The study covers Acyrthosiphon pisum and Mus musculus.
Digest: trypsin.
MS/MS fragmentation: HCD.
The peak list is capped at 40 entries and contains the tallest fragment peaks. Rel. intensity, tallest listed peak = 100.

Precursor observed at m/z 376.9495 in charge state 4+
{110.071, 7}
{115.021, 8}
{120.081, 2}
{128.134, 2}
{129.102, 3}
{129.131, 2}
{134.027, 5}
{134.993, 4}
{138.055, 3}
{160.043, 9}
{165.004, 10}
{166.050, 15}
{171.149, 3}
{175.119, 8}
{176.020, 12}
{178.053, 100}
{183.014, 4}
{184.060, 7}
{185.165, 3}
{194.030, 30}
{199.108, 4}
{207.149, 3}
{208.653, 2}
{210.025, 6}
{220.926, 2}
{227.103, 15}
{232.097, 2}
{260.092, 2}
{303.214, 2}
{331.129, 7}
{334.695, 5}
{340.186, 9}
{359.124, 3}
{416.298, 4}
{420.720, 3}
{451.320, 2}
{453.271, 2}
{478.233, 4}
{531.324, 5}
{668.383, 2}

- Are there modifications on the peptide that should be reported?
  Nope.

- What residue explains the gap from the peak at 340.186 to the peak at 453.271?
  It works out to 113.085, which fits leucine or isoleucine (L/I) (residue mass 113.084).

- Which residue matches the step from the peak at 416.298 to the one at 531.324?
  The difference is 115.026, which corresponds to aspartate (D), residue mass 115.027.

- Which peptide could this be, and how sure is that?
  PEILPDGDHDLKR (prob. 0.99)

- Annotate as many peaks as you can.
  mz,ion
227.103,b2+
340.186,b3+
175.119,y1+
110.071,imm(H)
531.324,y4+
334.695,y5++
199.108,a2+
478.233,y8++
416.298,y3+
420.720,y7++
668.383,y5+
303.214,y2+
208.653,y3++
453.271,b4+